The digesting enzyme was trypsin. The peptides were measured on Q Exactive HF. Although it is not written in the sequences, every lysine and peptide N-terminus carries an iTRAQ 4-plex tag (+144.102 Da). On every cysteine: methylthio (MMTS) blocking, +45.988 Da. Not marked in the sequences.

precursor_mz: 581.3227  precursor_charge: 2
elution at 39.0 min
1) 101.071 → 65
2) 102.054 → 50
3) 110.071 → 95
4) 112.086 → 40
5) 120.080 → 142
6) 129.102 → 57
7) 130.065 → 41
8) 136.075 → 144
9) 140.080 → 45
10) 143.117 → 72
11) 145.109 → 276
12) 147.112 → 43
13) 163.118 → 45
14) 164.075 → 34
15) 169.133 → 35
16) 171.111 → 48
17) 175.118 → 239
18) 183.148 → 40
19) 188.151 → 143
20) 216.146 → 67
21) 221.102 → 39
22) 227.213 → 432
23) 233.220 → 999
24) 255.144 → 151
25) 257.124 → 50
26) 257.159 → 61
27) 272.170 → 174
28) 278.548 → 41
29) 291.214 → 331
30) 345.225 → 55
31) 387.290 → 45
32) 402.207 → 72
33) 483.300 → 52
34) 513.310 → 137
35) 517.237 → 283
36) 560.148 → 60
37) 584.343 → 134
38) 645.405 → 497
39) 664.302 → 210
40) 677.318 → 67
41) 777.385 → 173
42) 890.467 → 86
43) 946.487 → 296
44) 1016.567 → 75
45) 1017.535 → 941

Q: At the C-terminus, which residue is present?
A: R = arginine.

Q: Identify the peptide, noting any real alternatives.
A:
#1 AGEN(deam)FLIPR (very strong, 99%)

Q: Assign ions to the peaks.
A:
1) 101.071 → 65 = n/a
2) 102.054 → 50 = imm E
3) 110.071 → 95 = n/a
4) 112.086 → 40 = imm R-NH3
5) 120.080 → 142 = imm F
6) 129.102 → 57 = n/a
7) 130.065 → 41 = n/a
8) 136.075 → 144 = n/a
9) 140.080 → 45 = n/a
10) 143.117 → 72 = n/a
11) 145.109 → 276 = cleaved tag
12) 147.112 → 43 = n/a
13) 163.118 → 45 = n/a
14) 164.075 → 34 = n/a
15) 169.133 → 35 = n/a
16) 171.111 → 48 = n/a
17) 175.118 → 239 = y1
18) 183.148 → 40 = n/a
19) 188.151 → 143 = a1
20) 216.146 → 67 = b1
21) 221.102 → 39 = n/a
22) 227.213 → 432 = n/a
23) 233.220 → 999 = n/a
24) 255.144 → 151 = y2-NH3
25) 257.124 → 50 = n/a
26) 257.159 → 61 = n/a
27) 272.170 → 174 = y2
28) 278.548 → 41 = n/a
29) 291.214 → 331 = n/a
30) 345.225 → 55 = n/a
31) 387.290 → 45 = n/a
32) 402.207 → 72 = b3
33) 483.300 → 52 = n/a
34) 513.310 → 137 = n/a
35) 517.237 → 283 = b4
36) 560.148 → 60 = n/a
37) 584.343 → 134 = n/a
38) 645.405 → 497 = y5
39) 664.302 → 210 = b5
40) 677.318 → 67 = n/a
41) 777.385 → 173 = b6
42) 890.467 → 86 = b7
43) 946.487 → 296 = y8
44) 1016.567 → 75 = n/a
45) 1017.535 → 941 = n/a

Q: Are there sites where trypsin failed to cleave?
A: Missed cleavages: none.

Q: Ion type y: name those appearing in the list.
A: y1, y2, y5 and y8.